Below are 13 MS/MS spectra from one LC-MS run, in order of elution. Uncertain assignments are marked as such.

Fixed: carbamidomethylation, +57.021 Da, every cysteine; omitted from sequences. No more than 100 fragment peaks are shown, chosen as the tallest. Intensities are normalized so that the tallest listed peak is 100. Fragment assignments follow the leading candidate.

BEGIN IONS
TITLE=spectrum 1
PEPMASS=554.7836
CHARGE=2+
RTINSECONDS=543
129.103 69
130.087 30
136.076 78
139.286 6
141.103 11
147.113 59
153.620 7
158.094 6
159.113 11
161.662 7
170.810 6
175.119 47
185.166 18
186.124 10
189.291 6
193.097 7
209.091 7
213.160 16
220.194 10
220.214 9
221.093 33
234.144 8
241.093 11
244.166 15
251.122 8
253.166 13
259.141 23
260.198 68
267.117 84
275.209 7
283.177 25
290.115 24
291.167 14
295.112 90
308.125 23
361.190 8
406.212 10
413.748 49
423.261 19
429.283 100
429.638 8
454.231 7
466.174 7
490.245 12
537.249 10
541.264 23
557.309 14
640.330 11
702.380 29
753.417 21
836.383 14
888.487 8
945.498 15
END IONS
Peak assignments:
129.103,y1-H2O
130.087,y1-NH3
136.076,immonium Y
147.113,y1
193.097,a2
221.093,b2
275.209,y2
283.177,int. PGK
290.115,b3-H2O
308.125,b3
429.283,y4
702.380,y7
888.487,y9
945.498,y10
Candidates, best first:
1. YGSVSADPGKK, probability 0.95
Formula: C48H77N13O17
Bond coverage: 7 of 10
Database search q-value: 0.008
Neutral mass: 1107.553 Da

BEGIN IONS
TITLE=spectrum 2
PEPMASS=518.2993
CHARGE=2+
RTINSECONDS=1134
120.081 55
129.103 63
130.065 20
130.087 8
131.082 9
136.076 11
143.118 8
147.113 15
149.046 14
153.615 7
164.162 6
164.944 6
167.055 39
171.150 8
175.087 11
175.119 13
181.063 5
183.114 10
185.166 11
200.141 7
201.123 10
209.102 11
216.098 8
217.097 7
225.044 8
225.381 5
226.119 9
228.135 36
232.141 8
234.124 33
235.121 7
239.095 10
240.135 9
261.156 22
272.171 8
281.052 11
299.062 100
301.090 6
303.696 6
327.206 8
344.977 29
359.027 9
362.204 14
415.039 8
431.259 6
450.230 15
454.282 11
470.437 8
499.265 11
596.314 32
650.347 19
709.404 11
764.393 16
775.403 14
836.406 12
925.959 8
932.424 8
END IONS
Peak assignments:
129.103,y1-H2O
130.087,y1-NH3
147.113,y1
200.141,a3
228.135,b3
327.206,b4
362.204,y4
499.265,y5
596.314,y6
709.404,y7
Candidates, best first:
1. GAVVLPHGTGK, probability 0.90
Formula: C46H78N14O13
Bond coverage: 6 of 10
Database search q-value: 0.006
Neutral mass: 1034.584 Da

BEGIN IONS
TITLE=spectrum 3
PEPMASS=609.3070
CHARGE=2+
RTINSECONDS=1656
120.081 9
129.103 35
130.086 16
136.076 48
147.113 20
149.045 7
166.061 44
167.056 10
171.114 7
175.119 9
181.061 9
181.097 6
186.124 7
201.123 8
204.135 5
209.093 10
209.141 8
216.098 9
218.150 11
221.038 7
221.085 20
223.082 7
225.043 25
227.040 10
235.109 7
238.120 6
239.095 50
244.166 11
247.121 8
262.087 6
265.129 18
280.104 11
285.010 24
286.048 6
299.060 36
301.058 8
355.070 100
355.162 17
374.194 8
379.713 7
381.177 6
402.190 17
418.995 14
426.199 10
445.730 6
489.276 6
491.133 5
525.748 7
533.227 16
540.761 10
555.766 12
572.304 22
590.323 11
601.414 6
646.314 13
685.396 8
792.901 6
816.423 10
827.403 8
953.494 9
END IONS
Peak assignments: no ion series assigned
Candidates, best first: unidentified
Neutral mass: 1216.599 Da

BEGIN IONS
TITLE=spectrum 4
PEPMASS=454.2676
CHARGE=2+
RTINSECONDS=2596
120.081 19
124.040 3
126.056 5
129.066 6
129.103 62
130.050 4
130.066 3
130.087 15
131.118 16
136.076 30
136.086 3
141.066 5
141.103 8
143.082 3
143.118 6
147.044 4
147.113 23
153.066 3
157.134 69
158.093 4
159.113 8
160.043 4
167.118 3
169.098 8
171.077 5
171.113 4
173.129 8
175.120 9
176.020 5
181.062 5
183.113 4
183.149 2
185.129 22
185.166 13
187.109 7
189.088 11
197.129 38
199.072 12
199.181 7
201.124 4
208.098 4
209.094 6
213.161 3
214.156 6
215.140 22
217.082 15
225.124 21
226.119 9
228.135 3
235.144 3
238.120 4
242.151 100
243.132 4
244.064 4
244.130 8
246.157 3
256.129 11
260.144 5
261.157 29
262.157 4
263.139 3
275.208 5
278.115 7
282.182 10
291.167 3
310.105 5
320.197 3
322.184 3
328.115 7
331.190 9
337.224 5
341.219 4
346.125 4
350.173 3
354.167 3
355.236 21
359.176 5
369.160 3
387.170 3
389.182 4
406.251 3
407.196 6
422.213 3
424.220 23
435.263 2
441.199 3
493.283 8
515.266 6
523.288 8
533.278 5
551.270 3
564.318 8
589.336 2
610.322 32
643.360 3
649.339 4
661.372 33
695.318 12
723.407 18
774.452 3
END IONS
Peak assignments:
129.103,y1-H2O
130.087,y1-NH3
136.076,immonium Y
147.113,y1
157.134,a2
167.118,b2-H2O
185.129,b2
244.130,y2-NH3
261.157,y2
350.173,int. SVY
407.196,y3-NH3
424.220,y3
523.288,y4
610.322,y5
723.407,y6
Candidates, best first:
1. ALISVYNK, probability 0.95
Formula: C42H70N10O12
Bond coverage: 6 of 7
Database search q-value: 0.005
Neutral mass: 906.521 Da

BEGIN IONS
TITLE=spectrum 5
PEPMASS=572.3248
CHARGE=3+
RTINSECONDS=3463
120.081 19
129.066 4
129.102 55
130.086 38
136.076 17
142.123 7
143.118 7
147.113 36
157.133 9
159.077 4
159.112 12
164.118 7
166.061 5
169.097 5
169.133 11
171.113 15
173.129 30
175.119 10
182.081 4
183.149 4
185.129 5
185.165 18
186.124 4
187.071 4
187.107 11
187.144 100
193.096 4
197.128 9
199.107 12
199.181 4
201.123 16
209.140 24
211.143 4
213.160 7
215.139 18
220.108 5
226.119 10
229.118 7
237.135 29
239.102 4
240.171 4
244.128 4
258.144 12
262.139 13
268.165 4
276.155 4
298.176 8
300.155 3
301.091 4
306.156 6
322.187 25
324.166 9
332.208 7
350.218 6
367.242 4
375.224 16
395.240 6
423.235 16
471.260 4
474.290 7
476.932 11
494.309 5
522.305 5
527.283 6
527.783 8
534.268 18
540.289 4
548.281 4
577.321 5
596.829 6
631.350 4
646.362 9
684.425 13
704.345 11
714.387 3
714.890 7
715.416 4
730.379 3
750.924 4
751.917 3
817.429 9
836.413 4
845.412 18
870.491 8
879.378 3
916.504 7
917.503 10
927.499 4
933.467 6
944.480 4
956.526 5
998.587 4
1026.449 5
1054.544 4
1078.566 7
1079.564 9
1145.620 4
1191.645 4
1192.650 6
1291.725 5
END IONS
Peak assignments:
129.102,y1-H2O
130.086,y1-NH3
147.113,y1
187.144,a2
197.128,b2-H2O
215.139,b2
244.128,y2-H2O
262.139,y2
298.176,b3-H2O
375.224,y3
423.235,b8++
474.290,y4
684.425,y6
750.924,y14++
870.491,y8
998.587,y9
Candidates, best first:
1. TITVSTNKGEPIVLDK, probability 0.98
Formula: C75H131N19O26
Bond coverage: 8 of 15
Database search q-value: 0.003
Neutral mass: 1713.953 Da

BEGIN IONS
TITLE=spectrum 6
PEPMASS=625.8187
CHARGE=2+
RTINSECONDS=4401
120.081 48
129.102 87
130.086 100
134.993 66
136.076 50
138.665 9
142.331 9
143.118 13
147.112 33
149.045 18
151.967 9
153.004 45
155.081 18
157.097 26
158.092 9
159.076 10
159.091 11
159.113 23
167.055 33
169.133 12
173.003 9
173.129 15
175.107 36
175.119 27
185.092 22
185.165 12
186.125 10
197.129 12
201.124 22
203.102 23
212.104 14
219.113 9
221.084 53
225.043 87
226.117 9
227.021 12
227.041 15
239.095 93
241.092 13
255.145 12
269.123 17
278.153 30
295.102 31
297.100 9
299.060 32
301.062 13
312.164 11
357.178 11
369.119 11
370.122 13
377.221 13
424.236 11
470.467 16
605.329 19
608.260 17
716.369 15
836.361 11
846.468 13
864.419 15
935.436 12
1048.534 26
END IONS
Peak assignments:
129.102,y1-H2O
130.086,y1-NH3
147.112,y1
175.107,a2
185.092,b2-H2O
203.102,b2
278.153,y2
357.178,int. DLQ
377.221,y3
605.329,y5
716.369,y6-NH3
846.468,y7
1048.534,y9
Candidates, best first:
1. TTSDLQDLVMK, probability 0.95
Formula: C52H91N13O20S
Bond coverage: 6 of 10
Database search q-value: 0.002
Neutral mass: 1249.623 Da

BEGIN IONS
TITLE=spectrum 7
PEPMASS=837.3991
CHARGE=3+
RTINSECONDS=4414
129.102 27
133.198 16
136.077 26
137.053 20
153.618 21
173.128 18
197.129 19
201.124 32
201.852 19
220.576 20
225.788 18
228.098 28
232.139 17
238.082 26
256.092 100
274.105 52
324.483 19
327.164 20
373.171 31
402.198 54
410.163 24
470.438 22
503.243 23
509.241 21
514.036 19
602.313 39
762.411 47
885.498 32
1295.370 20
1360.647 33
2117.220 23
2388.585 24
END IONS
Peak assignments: no ion series assigned
Candidates, best first: unknown
Neutral mass: 2509.175 Da

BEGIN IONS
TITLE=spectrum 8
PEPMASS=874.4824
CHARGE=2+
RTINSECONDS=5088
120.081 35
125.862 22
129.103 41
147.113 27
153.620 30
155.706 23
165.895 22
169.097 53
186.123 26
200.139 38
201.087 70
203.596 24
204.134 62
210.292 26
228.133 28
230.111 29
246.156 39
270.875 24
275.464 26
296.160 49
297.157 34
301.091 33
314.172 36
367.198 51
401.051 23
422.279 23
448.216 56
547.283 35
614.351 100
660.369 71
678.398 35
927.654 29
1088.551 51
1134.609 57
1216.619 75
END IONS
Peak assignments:
129.103,y1-H2O
147.113,y1
186.123,y2-H2O
200.139,b2
204.134,y2
296.160,int. AEI-H2O
297.157,b3-H2O
314.172,int. AEI
614.351,y6
678.398,b6
1134.609,b10
Candidates, best first:
1. KADIIHIDIDPAEIGK, probability 0.90
Formula: C78H130N20O25
Bond coverage: 5 of 15
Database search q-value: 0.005
Neutral mass: 1746.950 Da

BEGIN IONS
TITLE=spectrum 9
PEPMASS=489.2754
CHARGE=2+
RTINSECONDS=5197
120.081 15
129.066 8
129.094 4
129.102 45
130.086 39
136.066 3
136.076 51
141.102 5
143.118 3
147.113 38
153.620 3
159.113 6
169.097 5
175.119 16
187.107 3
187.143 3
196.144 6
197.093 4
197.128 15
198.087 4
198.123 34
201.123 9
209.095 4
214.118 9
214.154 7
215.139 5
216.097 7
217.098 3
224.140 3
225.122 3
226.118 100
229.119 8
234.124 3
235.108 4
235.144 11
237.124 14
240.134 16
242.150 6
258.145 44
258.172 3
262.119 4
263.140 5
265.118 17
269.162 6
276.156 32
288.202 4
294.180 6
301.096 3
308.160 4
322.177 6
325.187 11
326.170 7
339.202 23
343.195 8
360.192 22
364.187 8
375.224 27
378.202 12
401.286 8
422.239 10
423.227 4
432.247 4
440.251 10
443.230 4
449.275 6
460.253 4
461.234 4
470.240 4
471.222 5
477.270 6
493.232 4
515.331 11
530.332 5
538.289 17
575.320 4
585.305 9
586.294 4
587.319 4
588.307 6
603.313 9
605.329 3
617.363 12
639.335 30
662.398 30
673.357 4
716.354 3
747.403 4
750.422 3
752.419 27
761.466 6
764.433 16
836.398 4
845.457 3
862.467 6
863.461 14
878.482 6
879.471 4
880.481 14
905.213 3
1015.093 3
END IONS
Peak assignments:
120.081,immonium F
175.119,y1
197.093,b2-NH3
214.118,b2
288.202,y2
401.286,y3
530.332,y4
617.363,y5
747.403,y6-NH3
764.433,y6
878.482,y7
Candidates, best first:
1. VNFSELLR, probability 0.90
Formula: C44H72N12O13
Bond coverage: 7 of 7
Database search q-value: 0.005
Neutral mass: 976.536 Da

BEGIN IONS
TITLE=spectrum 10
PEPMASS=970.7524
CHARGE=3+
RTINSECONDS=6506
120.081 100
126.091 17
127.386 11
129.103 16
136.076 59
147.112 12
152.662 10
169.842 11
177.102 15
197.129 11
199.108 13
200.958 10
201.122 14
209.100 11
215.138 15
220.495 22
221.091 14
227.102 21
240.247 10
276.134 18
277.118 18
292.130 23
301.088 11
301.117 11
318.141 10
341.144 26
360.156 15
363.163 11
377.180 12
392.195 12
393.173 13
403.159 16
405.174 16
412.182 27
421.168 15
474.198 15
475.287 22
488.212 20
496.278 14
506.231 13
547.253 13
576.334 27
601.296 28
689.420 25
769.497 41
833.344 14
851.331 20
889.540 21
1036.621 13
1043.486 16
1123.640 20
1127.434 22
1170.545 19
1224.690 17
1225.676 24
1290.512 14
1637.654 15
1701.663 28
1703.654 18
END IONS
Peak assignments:
120.081,immonium F
129.103,y1-H2O
136.076,immonium Y
147.112,y1
276.134,b3
292.130,int. AGY
341.144,int. PEN
377.180,a4
405.174,b4
412.182,int. APEN
488.212,b5-H2O
506.231,b5
601.296,b6-H2O
851.331,y6
1127.434,y8
1290.512,y9
1701.663,y13
Candidates, best first:
1. AGFETLVEAGYAPENAYFECM(ox)HEMK, probability 0.55
2. AGFETLVEAGYAPENAYFECMHEM(ox)K, probability 0.30
The doubt is over which residue is modified.
Neutral mass: 2909.235 Da

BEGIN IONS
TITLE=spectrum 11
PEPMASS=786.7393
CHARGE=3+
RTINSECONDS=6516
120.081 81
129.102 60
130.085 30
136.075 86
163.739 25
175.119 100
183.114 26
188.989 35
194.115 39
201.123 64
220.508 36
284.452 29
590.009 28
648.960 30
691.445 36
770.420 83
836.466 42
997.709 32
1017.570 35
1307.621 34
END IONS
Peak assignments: no ion series assigned
Candidates, best first: no peptide assigned
Neutral mass: 2357.196 Da

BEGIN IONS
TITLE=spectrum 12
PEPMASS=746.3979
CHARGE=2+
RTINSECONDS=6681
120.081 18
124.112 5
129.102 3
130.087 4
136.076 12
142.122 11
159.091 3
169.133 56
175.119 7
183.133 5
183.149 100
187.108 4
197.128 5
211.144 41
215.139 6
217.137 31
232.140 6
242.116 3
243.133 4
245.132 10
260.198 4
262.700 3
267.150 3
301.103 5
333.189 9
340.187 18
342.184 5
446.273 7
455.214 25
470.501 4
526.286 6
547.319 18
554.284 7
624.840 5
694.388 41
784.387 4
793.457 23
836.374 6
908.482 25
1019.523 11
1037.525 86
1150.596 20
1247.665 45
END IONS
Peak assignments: no ion series assigned
Candidates, best first: none found
Neutral mass: 1490.781 Da

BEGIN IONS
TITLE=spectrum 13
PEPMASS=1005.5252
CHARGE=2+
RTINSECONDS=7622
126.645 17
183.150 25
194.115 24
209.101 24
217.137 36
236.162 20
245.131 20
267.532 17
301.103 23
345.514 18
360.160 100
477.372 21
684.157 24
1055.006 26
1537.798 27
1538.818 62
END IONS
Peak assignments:
217.137,a2
245.131,b2
360.160,b3
1537.798,y13
Candidates, best first:
1. MLDIPIEMYTPIFAISR, probability 0.50
Neutral mass: 2009.036 Da

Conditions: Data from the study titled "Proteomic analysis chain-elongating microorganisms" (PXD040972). The sample: organism: Clostridium kluyveri-dominated enrichment culture; material: cell pellet; medium: mineral medium. Proteins were digested with trypsin. Run on Q Exactive, fragmented with HCD.